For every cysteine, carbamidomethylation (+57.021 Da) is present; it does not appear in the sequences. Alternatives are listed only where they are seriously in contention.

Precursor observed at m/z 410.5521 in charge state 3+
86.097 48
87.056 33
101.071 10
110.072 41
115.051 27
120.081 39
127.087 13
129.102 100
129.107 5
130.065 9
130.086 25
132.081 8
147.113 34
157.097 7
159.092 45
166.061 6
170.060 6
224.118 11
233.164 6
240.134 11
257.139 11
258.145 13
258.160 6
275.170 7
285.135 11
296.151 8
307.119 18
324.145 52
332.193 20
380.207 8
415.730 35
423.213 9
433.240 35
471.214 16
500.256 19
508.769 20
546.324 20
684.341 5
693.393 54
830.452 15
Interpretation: GGVWHFLTGQK - 99%
PTMs: none
Calculated mass: 1228.6353 Da
Precursor error: -0.7 ppm
Backbone bonds with an ion: 9 of 10
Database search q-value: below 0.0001
Observed mass: 1228.634 Da
Peaks accounted for:
86.097 48 immonium L/I
87.056 33 a2
101.071 10 immonium Q
110.072 41 immonium H
115.051 27 b2
120.081 39 immonium F
127.087 13 ?
129.102 100 y1-18
129.107 5 ?
130.065 9 ?
130.086 25 y1-17
132.081 8 ?
147.113 34 y1
157.097 7 internal-GV
159.092 45 immonium W
166.061 6 ?
170.060 6 ?
224.118 11 ?
233.164 6 ?
240.134 11 ?
257.139 11 internal-HF-28
258.145 13 y2-17
258.160 6 ?
275.170 7 y2
285.135 11 internal-HF
296.151 8 internal-WH-28
307.119 18 ?
324.145 52 internal-WH
332.193 20 y3
380.207 8 ?
415.730 35 y7^2+
423.213 9 internal-VWH
433.240 35 y4
471.214 16 internal-WHF
500.256 19 y8-17^2+
508.769 20 y8^2+
546.324 20 y5
684.341 5 ?
693.393 54 y6
830.452 15 y7

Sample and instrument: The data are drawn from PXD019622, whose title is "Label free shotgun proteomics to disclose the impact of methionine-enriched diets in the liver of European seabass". Sample origin: Dicentrarchus labrax. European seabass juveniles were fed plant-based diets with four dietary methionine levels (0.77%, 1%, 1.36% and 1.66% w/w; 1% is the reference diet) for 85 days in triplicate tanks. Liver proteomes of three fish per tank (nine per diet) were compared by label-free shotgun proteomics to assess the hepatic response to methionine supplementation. Sample conditions: material: liver; time: 85 days of feeding. The peptides come from proteins digested with trypsin. The mass spectrometer was Q Exactive.